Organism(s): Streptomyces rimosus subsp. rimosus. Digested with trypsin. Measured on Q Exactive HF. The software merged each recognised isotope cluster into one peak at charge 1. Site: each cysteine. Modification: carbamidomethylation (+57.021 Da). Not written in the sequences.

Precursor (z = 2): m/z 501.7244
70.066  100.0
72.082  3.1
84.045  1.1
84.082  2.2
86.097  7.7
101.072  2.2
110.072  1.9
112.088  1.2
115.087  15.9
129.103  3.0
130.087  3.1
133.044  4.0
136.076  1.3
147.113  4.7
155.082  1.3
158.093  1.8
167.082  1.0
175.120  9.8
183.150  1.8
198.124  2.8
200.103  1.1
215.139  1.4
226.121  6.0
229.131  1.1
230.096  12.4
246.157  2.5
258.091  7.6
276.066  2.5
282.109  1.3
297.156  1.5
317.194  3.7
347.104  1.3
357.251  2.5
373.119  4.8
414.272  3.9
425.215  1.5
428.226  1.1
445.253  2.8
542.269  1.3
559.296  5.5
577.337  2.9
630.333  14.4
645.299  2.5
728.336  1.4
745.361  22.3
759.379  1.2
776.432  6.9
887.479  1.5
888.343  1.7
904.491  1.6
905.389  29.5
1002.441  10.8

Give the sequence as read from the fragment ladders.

At charge 2+, a precursor m/z of 501.7244 gives a neutral mass of 1001.434 Da.

With water plus a proton (19.018) as the starting point, the y ladder from the C-terminus reads:
y1 175.120: +156.102 = R
y2 246.157: +71.037 = A
y3 317.194: +71.037 = A
y4 445.253: +128.059 = Q
y5 559.296: +114.043 = N
y6 630.333: +71.037 = A
y7 745.361: +115.028 = D
y8 905.389: +160.028 = C(+57.02)
From the last y ion to the whole peptide (MH+): 97.05 = P

b ladder as read from the N-terminus, with a proton (1.007) as the base:
b2 258.091: +257.084 = maybe C(+57.02) + P, or E + Q; order not shown
b3 373.119: +115.028 = D

The matching peptide is PCDANQAAR; 1001.435 Da is its calculated mass.

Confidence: 0.99
Peak annotations:
- y1, 175.120
- y2, 246.157
- y3, 317.194
- y4, 445.253
- y5, 559.296
- y6, 630.333
- y7, 745.361
- y8, 905.389
- b2, 258.091
- b3, 373.119
- y1-NH3, 158.093
- y2-NH3, 229.131
- y4-NH3, 428.226
- y5-NH3, 542.269
- y7-NH3, 728.336
- a2, 230.096
- precursor, 1002.441
- int(QA), 200.103
- int(CD), 276.066
- int(CDA), 347.104
- P immonium, 70.066
- Q-NH3 immonium, 84.045
- Q immonium, 101.072
- R-NH3 immonium, 112.088
- C(cam) immonium, 133.044